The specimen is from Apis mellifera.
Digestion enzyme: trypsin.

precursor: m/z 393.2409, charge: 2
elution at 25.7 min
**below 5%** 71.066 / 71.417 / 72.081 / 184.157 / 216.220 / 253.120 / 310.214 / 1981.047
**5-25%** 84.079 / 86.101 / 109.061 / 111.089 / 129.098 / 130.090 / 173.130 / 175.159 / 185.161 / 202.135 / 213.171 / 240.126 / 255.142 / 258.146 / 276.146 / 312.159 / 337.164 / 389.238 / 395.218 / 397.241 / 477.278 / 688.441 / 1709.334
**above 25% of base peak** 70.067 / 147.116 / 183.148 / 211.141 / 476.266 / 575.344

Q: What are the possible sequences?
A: PIVSIEK 99%

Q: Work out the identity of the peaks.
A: 147.116: y1 | 276.146: y2 | 389.238: y3 | 476.266: y4 | 575.344: y5 | 688.441: y6 | 211.141: b2 | 310.214: b3 | 397.241: b4 | 130.090: y1-NH3 | 258.146: y2-H2O | 183.148: a2 | 70.067: P immonium | 72.081: V immonium | 84.079: K-NH3 immonium | 477.278: y4 isotope

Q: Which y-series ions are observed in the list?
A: y1, y2, y3, y4, y5 and y6.